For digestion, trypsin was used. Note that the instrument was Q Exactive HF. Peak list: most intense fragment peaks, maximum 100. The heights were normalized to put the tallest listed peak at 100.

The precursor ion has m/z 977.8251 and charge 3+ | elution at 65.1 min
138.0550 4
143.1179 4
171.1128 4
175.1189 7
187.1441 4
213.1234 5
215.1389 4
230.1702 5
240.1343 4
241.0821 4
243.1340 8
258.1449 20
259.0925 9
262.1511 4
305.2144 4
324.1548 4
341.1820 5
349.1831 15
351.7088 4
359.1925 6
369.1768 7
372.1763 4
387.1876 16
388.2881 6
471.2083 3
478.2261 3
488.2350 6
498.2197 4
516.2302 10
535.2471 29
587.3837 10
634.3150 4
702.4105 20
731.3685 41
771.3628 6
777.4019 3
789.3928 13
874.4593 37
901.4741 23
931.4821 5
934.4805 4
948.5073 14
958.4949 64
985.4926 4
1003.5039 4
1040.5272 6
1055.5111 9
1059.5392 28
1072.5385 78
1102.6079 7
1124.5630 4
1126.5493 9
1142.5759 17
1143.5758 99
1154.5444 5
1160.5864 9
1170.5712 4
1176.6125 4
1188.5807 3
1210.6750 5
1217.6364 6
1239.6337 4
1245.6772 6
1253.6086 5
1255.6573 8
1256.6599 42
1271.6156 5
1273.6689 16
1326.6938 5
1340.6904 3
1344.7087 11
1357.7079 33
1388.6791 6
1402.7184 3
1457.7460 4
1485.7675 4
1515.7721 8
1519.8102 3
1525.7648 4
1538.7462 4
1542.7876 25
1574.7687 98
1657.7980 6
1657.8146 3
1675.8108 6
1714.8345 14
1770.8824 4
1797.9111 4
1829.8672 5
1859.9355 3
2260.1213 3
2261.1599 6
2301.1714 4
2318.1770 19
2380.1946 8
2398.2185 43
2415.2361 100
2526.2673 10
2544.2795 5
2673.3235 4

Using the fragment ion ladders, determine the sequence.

Charge 3+ and m/z 977.8251 put the neutral mass of the precursor at 2930.453 Da.

We read the y series from the C-terminus, starting from water plus a proton (19.018):
y1 175.1189: +156.1011 = R
y2 262.1511: +87.0322 = S
y3 349.1831: +87.0320 = S
y4 478.2261: +129.0430 = E
y5 535.2471: +57.0210 = G
y6 634.3150: +99.0679 = V
y7 731.3685: +97.0535 = P
y9 901.4741: +170.1056 = a gap (could be A + V, or G + L/I, in either order)
y10 958.4949: +57.0208 = G
y11 1072.5385: +114.0436 = N
y12 1143.5758: +71.0373 = A
y13 1256.6599: +113.0841 = L/I
y14 1357.7079: +101.0480 = T
y15 1485.7675: +128.0596 = Q
y16 1542.7876: +57.0201 = G
y17 1657.8146: +115.0270 = D
y18 1714.8345: +57.0199 = G
y19 1829.8672: +115.0327 = D
Subtracting the last y ion from MH+: 1101.59 = a gap, not read here

Beginning at a proton (1.007), read the b ions from the N-terminus:
b? 258.1449: +257.1376 = a gap (could be R + T, in either order)
b? 387.1876: +129.0427 = E
b? 516.2302: +129.0426 = E
b? 1102.6079: +586.3777 = a gap, not read here
b? 1217.6364: +115.0285 = D
b? 1574.7687: +357.1323 = a gap, not read here
b? 1675.8108: +101.0421 = T
b? 1859.9355: +184.1247 = a gap (could be A + L/I, in either order)

These singly charged ions give only part of the sequence: {257.1376}EE{586.3777}DGDGQTLANG{170.1056}PVGESSR. Each L may be isoleucine.

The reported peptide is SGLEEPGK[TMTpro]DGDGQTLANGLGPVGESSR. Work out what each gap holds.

257.1376 = SGL (calculated 257.138)
586.3777 = PGK[TMTpro] (calculated 586.376)
170.1056 = LG (calculated 170.106)
Whole peptide: calculated 2930.454 Da, measured 2930.453.

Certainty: 0.99
Peak labels: [(175.1189, "y1"), (262.1511, "y2"), (349.1831, "y3"), (478.2261, "y4"), (535.2471, "y5"), (634.3150, "y6"), (731.3685, "y7"), (901.4741, "y9"), (958.4949, "y10"), (1072.5385, "y11"), (1143.5758, "y12"), (1256.6599, "y13"), (1357.7079, "y14"), (1485.7675, "y15"), (1542.7876, "y16"), (1657.8146, "y17"), (1714.8345, "y18"), (1829.8672, "y19"), (258.1449, "b3"), (387.1876, "b4"), (516.2302, "b5"), (1102.6079, "b8"), (1217.6364, "b9"), (1574.7687, "b13"), (1675.8108, "b14"), (1859.9355, "b16"), (771.3628, "y8-NH3"), (1055.5111, "y11-NH3"), (1126.5493, "y12-NH3"), (1239.6337, "y13-NH3"), (1340.6904, "y14-NH3"), (1525.7648, "y16-NH3"), (2301.1714, "y21-H2O"), (2398.2185, "y22-H2O"), (240.1343, "b3-H2O"), (369.1768, "b4-H2O"), (498.2197, "b5-H2O"), (1657.7980, "b14-H2O"), (1770.8824, "b15-H2O"), (2380.1946, "b22-NH3"), (359.1925, "a4"), (488.2350, "a5"), (143.1179, "internal-GL-CO"), (171.1128, "internal-GL"), (187.1441, "internal-TL-CO"), (215.1389, "internal-TL"), (241.0821, "internal-EE-H2O"), (243.1340, "internal-LE"), (259.0925, "internal-EE"), (372.1763, "internal-LEE"), (587.3837, "internal-PGK[TMTpro]"), (702.4105, "internal-PGK[TMTpro]D"), (874.4593, "internal-PGK[TMTpro]DGD"), (305.2144, "intact tag")]